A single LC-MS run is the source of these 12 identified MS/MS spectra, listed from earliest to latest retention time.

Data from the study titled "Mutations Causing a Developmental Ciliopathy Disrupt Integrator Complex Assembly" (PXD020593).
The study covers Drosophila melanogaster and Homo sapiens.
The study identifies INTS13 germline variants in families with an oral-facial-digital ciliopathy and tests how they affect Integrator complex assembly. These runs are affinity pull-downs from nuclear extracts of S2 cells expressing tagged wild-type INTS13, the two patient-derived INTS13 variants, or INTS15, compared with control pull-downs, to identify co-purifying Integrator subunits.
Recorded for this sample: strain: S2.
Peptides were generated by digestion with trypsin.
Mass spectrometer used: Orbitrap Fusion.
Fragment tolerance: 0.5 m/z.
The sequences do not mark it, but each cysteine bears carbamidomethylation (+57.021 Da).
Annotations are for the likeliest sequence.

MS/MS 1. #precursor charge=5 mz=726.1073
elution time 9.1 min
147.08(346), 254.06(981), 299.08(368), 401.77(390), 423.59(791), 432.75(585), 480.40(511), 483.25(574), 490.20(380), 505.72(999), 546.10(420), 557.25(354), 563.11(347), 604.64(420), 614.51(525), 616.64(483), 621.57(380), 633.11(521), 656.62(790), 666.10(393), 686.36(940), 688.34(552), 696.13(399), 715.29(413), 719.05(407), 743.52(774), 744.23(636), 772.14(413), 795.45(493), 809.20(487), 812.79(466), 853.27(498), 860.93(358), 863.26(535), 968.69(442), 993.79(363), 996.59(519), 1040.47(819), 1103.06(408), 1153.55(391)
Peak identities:
  147.08 y1
  254.06 b2
  616.64 y19+++
  633.11 y5
  996.59 y21++
  1153.55 y11
Assignment: RPHESSTSSSSTSGCSGSGSSMSSSASSGSSDTQKEK 90%
Modified residues: only the fixed ones
Precursor error: +0.7 ppm
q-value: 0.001

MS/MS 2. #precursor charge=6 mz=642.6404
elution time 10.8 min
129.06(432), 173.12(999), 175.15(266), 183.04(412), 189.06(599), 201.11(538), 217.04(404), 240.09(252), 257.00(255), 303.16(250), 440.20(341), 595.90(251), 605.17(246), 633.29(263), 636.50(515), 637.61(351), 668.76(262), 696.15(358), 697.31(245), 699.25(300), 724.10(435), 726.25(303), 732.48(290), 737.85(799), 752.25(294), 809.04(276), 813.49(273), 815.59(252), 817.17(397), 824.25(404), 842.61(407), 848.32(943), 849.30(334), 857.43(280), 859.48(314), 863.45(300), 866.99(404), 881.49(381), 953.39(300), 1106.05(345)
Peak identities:
  173.12 a2
  175.15 y1
  183.04 b2-H2O
  201.11 b2
  303.16 y2
  440.20 y3
  605.17 y9++
  668.76 y10++
  696.15 y5
  737.85 y17+++
  752.25 b14++
  824.25 y6
  848.32 y20+++
  1106.05 y17++
Assignment: LSEANANNMNHLPPHPQQQHQQQQQQQQQHQR 90%
Modified residues: none
Precursor error: +0.6 ppm
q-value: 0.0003
Protein match: SANT domain protein SMRTER (Smr, Q9U4I2)
Residues: 422-453

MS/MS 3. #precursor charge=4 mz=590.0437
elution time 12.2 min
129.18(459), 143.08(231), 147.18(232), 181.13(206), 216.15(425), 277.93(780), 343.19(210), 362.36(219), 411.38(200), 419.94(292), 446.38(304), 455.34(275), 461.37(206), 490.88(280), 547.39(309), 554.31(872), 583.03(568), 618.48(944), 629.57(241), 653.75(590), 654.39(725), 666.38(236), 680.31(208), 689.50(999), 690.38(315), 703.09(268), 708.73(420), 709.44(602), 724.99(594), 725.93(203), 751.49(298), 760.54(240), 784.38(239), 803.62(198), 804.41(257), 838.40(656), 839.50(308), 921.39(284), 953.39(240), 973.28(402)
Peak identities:
  129.18 y1-H2O
  147.18 y1
  216.15 b2
  277.93 y2
  419.94 b8++
  455.34 b9++ or b4-NH3
  461.37 y7++
  490.88 b10++
  547.39 y9++
  583.03 y10++
  618.48 y11++
  629.57 y19+++
  653.75 y12++
  680.31 b6
  689.50 y13++
  724.99 y14++
  751.49 b7 or y15-H2O++
  760.54 y15++
  784.38 y6
  804.41 y16++
  838.40 b8
  921.39 y7
Assignment: SQQQHAASAAAAAATAHQQHLMK 99%
Modified residues: none
Precursor error: +0.1 ppm
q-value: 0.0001

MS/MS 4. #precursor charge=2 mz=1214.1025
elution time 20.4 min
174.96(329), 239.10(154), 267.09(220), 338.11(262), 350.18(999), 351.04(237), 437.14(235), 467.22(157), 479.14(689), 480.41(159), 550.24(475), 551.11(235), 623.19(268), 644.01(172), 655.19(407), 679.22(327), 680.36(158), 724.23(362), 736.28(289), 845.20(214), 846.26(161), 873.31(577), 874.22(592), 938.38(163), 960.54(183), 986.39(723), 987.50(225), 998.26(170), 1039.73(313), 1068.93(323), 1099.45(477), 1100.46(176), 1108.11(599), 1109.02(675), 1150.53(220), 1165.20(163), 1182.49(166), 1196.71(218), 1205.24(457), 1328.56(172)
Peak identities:
  174.96 y1
  338.11 y2
  350.18 b3
  351.04 b3 M+1
  437.14 y3
  479.14 b4
  550.24 b5
  623.19 y5
  679.22 b6
  680.36 b6 M+1
  724.23 y6
  736.28 b7
  873.31 b8
  938.38 y8
  986.39 b9
  987.50 b9 M+1
  1039.73 y18++
  1099.45 b10
  1100.46 b10 M+1
  1108.11 y19++
  1182.49 b11-H2O
  1205.24 p-H2O++
  1328.56 y11
Assignment: VLHEAEGHIITCETITGEVYR 99%
Modified residues: only the fixed ones
Precursor error: +0.2 ppm
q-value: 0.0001
Protein match: Small nuclear ribonucleoprotein Sm D3 (SmD3, O44437)
Residues: 9-29

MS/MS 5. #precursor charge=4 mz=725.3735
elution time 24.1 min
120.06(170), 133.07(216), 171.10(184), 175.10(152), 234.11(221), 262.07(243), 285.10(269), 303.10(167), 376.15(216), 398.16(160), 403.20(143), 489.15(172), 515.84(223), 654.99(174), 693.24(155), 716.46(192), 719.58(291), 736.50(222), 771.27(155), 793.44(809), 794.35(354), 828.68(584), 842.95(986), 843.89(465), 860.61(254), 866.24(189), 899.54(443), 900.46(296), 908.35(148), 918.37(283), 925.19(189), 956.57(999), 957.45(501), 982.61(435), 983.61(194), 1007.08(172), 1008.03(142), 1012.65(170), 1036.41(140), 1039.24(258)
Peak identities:
  120.06 imm F
  175.10 y1
  285.10 b4-H2O or y2-H2O
  303.10 y2 or b4
  398.16 b5-H2O
  771.27 y20+++
  828.68 y22+++
  860.61 y15++
  866.24 y23+++ or b25+++
  925.19 y16++
  982.61 y17++
  1039.24 y18++
Assignment: SGGTLGDSFLDEGFLLDKKPGVHQPQR 90%
Modified residues: none
Precursor error: -0.8 ppm
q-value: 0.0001
Protein match: T-complex protein 1 subunit beta (CCT2, Q9W392)
Residues: 205-231

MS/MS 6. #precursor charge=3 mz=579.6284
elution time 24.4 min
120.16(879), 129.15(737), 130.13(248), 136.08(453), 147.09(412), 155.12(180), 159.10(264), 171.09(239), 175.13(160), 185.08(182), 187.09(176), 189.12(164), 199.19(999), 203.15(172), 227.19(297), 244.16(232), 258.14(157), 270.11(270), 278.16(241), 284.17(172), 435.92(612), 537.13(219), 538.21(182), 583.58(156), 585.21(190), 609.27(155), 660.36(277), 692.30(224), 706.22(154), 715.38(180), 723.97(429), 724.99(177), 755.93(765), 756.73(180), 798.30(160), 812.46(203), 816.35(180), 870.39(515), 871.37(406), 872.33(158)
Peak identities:
  120.16 imm F
  129.15 y1-H2O
  147.09 y1
  199.19 a2
  227.19 b2
  278.16 y2
  284.17 b3
  692.30 y12++
  755.93 y14++
  798.30 y6
  812.46 y15++
Assignment: ILGATDSSGHLM[Oxidation]FLMK 99%
Modified residues: oxidation on M12
Precursor error: -0.2 ppm
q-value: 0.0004
Protein match: GM01918p (HP1b, Q95SE0)
Residues: 104-119

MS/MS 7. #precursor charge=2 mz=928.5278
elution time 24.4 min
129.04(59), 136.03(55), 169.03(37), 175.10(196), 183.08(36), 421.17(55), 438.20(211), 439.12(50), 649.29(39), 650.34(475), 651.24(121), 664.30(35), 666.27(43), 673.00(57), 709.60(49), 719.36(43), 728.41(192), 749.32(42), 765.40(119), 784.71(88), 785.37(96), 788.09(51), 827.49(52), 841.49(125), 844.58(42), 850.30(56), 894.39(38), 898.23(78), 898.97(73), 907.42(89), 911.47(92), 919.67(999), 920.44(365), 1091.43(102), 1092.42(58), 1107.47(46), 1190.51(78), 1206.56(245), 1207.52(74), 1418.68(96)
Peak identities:
  169.03 b2
  175.10 y1
  421.17 b4-NH3
  438.20 b4
  439.12 b4 M+1
  649.29 y5-NH3
  650.34 b6
  651.24 b6 M+1
  664.30 b12++
  666.27 y5
  728.41 b13++
  749.32 b7
  765.40 y6
  785.37 b14++
  788.09 y13++
  841.49 b15++
  844.58 y14++
  894.39 y7
  919.67 p-H2O++
  1091.43 b10
  1092.42 b10 M+1
  1107.47 y9
  1190.51 b11
  1206.56 y10
  1207.52 y10 M+1
  1418.68 y12
Assignment: APIRPDVVNEVHQLLR 99%
Modified residues: none
Precursor error: -1.0 ppm
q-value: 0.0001

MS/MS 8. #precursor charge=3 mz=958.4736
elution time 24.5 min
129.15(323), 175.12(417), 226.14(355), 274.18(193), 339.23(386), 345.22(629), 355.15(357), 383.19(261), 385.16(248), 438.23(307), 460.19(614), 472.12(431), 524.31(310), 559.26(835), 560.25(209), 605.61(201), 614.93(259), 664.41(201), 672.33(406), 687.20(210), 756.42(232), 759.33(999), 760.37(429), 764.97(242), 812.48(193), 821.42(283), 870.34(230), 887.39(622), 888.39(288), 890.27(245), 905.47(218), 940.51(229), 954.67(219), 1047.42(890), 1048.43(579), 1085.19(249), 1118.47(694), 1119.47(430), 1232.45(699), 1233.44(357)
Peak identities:
  175.12 y1
  274.18 y2
  345.22 y3
  460.19 y4
  472.12 b5-H2O
  524.31 y9++
  559.26 y5
  560.25 y5 M+1
  614.93 b12++
  664.41 b13++
  672.33 y6
  687.20 b7-H2O
  759.33 y7
  760.37 y7 M+1
  764.97 b15++ or y14-H2O++
  812.48 b16-H2O++
  821.42 b16++
  870.34 y8-NH3 or b17-NH3++
  887.39 y8
  888.39 y8 M+1
  890.27 b9
  1047.42 y9
  1048.43 y9 M+1
  1085.19 y20++
  1118.47 y10
  1119.47 y10 M+1
  1232.45 y11
  1233.44 y11 M+1
Assignment: EGTDSSQGKPQLVSNINACQSIVDAVR 99%
Modified residues: only the fixed ones
Precursor error: +0.2 ppm
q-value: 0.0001
Protein match: T-complex protein 1 subunit eta (CCT7, Q9VHL2)
Residues: 10-36

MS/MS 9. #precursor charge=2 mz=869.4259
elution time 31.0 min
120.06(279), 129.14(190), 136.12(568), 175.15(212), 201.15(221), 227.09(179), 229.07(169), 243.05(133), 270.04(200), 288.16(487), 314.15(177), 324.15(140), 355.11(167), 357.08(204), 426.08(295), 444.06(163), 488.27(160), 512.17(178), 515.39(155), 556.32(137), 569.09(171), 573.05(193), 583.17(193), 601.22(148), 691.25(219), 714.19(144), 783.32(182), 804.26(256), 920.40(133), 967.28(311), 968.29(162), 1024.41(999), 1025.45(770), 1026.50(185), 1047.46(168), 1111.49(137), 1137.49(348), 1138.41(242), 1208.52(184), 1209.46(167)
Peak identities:
  136.12 imm Y
  175.15 y1
  270.04 b3-H2O
  288.16 y2
  512.17 b5-H2O
  583.17 b6-H2O
  601.22 b6
  691.25 y5
  714.19 b7
  804.26 y6
  967.28 y7
  968.29 y7 M+1
  1024.41 y8
  1025.45 y8 M+1
  1047.46 b10
  1137.49 y9
  1138.41 y9 M+1
  1208.52 y10
  1209.46 y10 M+1
Assignment: ESALEAIGYICQDIR 98%
Modified residues: only the fixed ones
Precursor error: -1.8 ppm
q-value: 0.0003
Protein match: Importin subunit beta (Fs(2)Ket, O18388)
Residues: 154-168

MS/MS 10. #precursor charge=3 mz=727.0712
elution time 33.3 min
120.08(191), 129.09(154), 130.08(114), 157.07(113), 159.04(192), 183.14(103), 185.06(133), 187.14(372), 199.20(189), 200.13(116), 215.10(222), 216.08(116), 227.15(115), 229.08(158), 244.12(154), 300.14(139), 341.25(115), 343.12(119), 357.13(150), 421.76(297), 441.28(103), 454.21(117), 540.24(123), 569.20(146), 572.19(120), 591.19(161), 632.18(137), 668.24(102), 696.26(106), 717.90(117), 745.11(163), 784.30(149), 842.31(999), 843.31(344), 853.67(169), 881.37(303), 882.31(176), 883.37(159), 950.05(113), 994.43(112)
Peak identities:
  227.15 b2
  421.76 y7++
  569.20 b5
  632.18 y5
  717.90 b14++
  784.30 b7
  842.31 y7
  843.31 y7 M+1
Assignment: LLNEVSQVLGGNIPINELEK 90%
Modified residues: none
Precursor error: +1.0 ppm
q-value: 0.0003
Protein match: LD26477p (Vostok, Q7K4R2)
Residues: 38-57

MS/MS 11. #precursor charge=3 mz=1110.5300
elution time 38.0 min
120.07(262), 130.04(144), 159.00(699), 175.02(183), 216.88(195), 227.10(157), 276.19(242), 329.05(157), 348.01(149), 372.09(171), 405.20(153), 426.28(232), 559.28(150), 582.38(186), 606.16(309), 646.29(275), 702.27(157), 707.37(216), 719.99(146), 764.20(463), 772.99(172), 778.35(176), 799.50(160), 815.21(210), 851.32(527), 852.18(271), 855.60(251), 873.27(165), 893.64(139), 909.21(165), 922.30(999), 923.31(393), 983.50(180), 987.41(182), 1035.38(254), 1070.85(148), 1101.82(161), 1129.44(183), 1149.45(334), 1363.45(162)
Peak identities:
  120.07 imm F
  159.00 imm W
  175.02 y1
  276.19 y2
  372.09 b3-NH3
  426.28 y8++
  582.38 b10++
  606.16 y5
  646.29 b11++
  707.37 y6
  719.99 b12++
  764.20 y7
  815.21 b7-NH3
  851.32 y8
  852.18 y8 M+1
  855.60 b15++
  922.30 y9
  923.31 y9 M+1
  1035.38 y10
  1149.45 y11
  1363.45 y13 or y25++
Assignment: FLQNTNNSMLQFEAAWALTNIASGTSDQTR 90%
Modified residues: none
Precursor error: -3.0 ppm
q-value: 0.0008
Protein match: Importin subunit alpha (Pen, P52295)
Residues: 120-149

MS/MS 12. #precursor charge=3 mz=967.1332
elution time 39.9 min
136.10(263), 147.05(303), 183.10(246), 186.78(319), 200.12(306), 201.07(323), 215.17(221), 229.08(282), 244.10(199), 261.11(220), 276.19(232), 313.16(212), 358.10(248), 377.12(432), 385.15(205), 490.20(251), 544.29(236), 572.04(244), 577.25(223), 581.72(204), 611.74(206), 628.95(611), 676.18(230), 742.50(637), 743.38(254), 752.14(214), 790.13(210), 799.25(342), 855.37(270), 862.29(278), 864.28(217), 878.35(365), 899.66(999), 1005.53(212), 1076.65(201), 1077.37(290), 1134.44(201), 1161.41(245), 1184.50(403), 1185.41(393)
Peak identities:
  136.10 imm Y
  147.05 y1
  201.07 a2
  229.08 b2
  276.19 y2
  358.10 b3
  377.12 y3
  490.20 y4
  676.18 y5
  1005.53 y8
  1077.37 b18++
  1134.44 y9
Assignment: LDESLTYQQFLAQVEEEEAWITEK 90%
Modified residues: none
Precursor error: -1.1 ppm
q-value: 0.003
Protein match: Spectrin alpha chain (alpha-Spec, P13395)
Residues: 1814-1837